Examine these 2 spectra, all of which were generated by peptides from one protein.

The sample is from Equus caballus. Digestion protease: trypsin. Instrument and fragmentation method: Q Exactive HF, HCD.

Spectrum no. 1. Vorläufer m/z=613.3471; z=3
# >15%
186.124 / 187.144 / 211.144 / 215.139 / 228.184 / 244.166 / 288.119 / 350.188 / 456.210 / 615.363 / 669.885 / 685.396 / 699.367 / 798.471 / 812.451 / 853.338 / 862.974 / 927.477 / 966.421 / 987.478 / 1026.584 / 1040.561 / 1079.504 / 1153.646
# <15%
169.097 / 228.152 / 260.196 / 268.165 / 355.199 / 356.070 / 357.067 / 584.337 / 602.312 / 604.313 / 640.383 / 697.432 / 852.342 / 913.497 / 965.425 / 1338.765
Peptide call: ITDAVK[Carbamidomethyl]ILDLPTQEPK (0.90)
Peaks accounted for: 244.17 [y2 +PK], 602.31 [y5 +TQE], 699.37 [y6 +P], 350.19 [y6²⁺], 812.45 [y7 +L], 927.48 [y8 +D], 1040.56 [y9 +L], 1153.65 [y10 +I], 1338.77 [y11 +K[Carbamidomethyl]], 669.89 [y11²⁺], 862.97 [y15²⁺], 215.14 [b2 +IT], 798.47 [b7], 1026.58 [b9 +LD], 355.20 [y3-H2O], 187.14 [a2], 211.14 [internal-LP], 288.12 [internal-TDA], 456.21 [internal-PTQE]

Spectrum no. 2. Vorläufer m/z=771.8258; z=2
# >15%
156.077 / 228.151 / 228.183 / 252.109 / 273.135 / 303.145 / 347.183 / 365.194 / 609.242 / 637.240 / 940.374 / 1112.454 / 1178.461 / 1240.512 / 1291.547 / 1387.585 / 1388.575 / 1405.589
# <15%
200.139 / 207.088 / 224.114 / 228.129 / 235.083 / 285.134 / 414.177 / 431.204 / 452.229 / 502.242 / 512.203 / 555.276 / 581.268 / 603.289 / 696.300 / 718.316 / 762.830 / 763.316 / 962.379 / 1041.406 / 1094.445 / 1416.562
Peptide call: HNLSEDEDTAQFH (0.99)
Peaks accounted for: 156.08 [y1 +H], 303.15 [y2 +F], 431.20 [y3 +Q], 502.24 [y4 +A], 603.29 [y5 +T], 718.32 [y6 +D], 962.38 [y8 +DE], 1178.46 [y10 +SE], 1291.55 [y11 +L], 1405.59 [y12 +N], 252.11 [b2 +HN], 365.19 [b3 +L], 452.23 [b4 +S], 581.27 [b5 +E], 696.30 [b6 +D], 940.37 [b8 +ED], 1041.41 [b9 +T], 1112.45 [b10 +A], 1240.51 [b11 +Q], 1387.59 [b12 +F], 285.13 [y2-H2O], 414.18 [y3-NH3], 1388.58 [y12-NH3], 235.08 [b2-NH3], 347.18 [b3-H2O], 512.20 [b9-H2O²⁺], 1094.45 [b10-H2O], 224.11 [a2], 762.83 [p-H2O²⁺], 763.32 [p-NH3²⁺]

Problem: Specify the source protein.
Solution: Kallikrein-1E2 (KLK1E2, Q6H321).

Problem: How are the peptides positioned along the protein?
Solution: HNLSEDEDTAQFH (78-90), ITDAVKILDLPTQEPK (132-147).

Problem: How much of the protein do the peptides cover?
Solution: Sequence coverage: 29/261 residues, 11%.